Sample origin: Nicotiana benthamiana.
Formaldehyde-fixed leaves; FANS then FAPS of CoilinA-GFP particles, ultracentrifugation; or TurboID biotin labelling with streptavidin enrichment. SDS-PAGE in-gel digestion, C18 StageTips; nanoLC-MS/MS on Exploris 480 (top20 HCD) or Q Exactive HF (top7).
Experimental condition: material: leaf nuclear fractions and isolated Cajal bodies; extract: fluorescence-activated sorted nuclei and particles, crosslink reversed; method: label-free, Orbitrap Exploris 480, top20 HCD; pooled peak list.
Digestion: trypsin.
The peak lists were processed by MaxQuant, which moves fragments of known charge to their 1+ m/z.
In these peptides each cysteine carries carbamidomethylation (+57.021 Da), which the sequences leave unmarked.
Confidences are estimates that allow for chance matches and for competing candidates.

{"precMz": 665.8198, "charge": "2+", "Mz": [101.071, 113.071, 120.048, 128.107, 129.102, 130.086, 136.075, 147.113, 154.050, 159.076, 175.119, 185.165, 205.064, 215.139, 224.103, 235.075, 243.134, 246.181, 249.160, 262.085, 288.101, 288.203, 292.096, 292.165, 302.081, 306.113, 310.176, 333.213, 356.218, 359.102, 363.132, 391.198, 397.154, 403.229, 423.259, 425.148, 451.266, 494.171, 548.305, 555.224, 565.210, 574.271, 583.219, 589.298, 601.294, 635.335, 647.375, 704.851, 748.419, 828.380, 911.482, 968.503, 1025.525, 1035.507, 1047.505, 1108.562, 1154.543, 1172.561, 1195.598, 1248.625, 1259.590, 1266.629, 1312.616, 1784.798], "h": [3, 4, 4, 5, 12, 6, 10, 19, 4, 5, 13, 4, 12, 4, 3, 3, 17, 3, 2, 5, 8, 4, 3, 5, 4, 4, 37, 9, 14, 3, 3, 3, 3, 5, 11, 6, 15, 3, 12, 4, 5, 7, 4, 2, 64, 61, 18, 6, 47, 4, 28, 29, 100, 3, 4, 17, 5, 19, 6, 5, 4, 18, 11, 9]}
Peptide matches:
- ASM[Oxidation]GGYISSQSVK - 0.99
Error: +1.2 ppm
Intensity explained: 59%
Neutral mass: 1329.625 Da
Order not shown by the fragments: S9-Q10
Annotated peaks: 101.071 imm(Q); 129.102 y1-H2O; 130.086 y1-NH3; 136.075 imm(Y); 147.113 y1; 159.076 b2; 205.064 int M[Oxidation]G; 235.075 int SM[Oxidation]; 246.181 y2; 262.085 int M[Oxidation]GG; 288.101 b3-H2O; 292.096 int SM[Oxidation]G; 306.113 b3; 333.213 y3; 363.132 b4; 391.198 int GGYI; 425.148 int M[Oxidation]GGY; 548.305 y5; 555.224 a6; 565.210 b6-H2O; 583.219 b6; 635.335 y6; 748.419 y7; 911.482 y8; 968.503 y9; 1025.525 y10; 1108.562 y11-CH4SO; 1154.543 y11-H2O; 1172.561 y11; 1195.598 y12-CH4SO; 1259.590 y12